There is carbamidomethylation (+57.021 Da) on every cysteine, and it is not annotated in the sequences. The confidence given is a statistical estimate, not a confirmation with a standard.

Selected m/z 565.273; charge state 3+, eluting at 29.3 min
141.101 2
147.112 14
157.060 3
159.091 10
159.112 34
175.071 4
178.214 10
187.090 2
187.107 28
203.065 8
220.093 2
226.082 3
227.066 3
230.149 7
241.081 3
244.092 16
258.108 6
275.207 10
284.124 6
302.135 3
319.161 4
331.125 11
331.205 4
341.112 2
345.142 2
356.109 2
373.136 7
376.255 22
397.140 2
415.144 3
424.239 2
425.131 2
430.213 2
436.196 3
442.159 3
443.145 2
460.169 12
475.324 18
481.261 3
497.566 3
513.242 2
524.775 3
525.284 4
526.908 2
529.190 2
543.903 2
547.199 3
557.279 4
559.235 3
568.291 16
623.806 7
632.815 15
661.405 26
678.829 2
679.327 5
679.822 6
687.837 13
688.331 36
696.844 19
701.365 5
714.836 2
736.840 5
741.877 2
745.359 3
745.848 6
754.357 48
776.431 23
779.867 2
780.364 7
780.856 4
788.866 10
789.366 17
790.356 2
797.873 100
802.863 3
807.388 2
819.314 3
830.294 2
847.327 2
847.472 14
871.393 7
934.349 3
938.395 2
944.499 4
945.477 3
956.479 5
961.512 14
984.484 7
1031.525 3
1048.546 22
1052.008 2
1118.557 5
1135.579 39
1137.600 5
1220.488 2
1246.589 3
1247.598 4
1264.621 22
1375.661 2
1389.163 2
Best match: VSDQESSNADWVTKK
Reliability: 99%
Runners-up: none in contention
Calculated monoisotopic mass: 1692.7955 Da
Explained intensity: 80%
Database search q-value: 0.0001
Neutral mass: 1692.797 Da
Order taken from the database: none
Fragment matches: 147.112 (y1), 157.060 (internal SS-H2O), 159.091 (imm W), 159.112 (a2), 175.071 (internal SS), 187.107 (b2), 203.065 (internal SD), 230.149 (internal TK), 244.092 (internal DQ), 258.108 (internal QE), 275.207 (y2), 284.124 (b3-H2O), 302.135 (b3), 331.125 (internal SDQ), 331.205 (y5++), 345.142 (internal QES), 373.136 (internal DQE), 376.255 (y3), 424.239 (y7++), 460.169 (internal SDQE), 475.324 (y4), 481.261 (y8++), 524.775 (y9++), 559.235 (b5), 568.291 (y10++), 623.806 (y11-H2O++), 632.815 (y11++), 661.405 (y5), 687.837 (y12-H2O++), 688.331 (y12-NH3++), 696.844 (y12++), 745.359 (y13-H2O++), 745.848 (y13-NH3++), 754.357 (y13++), 776.431 (y6), 788.866 (y14-H2O++), 789.366 (y14-NH3++), 797.873 (y14++), 847.472 (y7), 961.512 (y8), 1031.525 (y9-NH3), 1048.546 (y9), 1118.557 (y10-NH3), 1135.579 (y10), 1247.598 (y11-NH3), 1264.621 (y11), 1375.661 (y12-NH3)

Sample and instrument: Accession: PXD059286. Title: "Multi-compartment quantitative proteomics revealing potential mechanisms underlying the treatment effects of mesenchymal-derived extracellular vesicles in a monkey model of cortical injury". Species sampled: Macaca mulatta. Cleaved with trypsin. Fragment spectra were generated by HCD and measured on Orbitrap Fusion Lumos.